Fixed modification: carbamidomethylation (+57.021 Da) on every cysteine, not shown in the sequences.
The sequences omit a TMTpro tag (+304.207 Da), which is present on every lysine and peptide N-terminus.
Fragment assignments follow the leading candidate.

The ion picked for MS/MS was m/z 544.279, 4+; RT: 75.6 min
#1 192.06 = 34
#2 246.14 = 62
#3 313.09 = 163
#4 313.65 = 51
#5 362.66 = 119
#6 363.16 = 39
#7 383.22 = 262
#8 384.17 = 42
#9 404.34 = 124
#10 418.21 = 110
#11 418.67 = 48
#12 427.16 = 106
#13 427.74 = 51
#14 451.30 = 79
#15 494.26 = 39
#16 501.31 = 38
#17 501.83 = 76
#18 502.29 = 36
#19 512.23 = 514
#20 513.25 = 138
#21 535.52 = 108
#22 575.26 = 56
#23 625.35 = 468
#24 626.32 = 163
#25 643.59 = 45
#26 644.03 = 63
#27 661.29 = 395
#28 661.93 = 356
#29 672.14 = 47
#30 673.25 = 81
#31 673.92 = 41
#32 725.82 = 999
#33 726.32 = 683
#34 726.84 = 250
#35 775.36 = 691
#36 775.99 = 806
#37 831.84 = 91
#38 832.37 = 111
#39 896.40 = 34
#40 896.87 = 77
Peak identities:
- y3 2+, 192.06
- y2, 246.14
- y5 2+, 313.09
- y6 2+, 362.66
- y3, 383.22
- y3 M+1, 384.17
- y7-H2O 2+, 418.21
- y7 2+, 427.16
- y4-H2O, 494.26
- b5 2+, 501.83
- y4, 512.23
- b6 2+, 575.26
- y5, 625.35
- y5 M+1, 626.32
- b8 2+, 661.29
- b9 2+, 725.82
- b10 2+, 775.36
- b11 2+, 832.37
- b12 2+, 896.40
Candidate peptides:
1) REPWEFGDEVLEHAR (almost certain, 99%)
PTMs: only the fixed ones; Intensity explained: 58%; Protein match: Alpha-glucosidase (KY5_1123, A0A291Q332); Location: 587-601; Taxon: Streptomyces formicae; Measured neutral mass: 2173.087 Da; Order not fixed by the main ion series: R1-E5, G7-D8, A14-R15

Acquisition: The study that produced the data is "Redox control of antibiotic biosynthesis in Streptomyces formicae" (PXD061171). The sample comes from Streptomyces formicae. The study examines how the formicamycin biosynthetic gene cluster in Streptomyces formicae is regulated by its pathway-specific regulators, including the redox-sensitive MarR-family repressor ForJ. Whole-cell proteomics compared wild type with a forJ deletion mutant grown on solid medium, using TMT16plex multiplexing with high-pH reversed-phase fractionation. Experimental condition: material: whole-cell biomass; medium: SFM agar; time: 5 days growth. Protease: trypsin. Instrument and fragmentation method: Orbitrap Eclipse, CID. The fragment scans are low resolution (about ±0.5 m/z).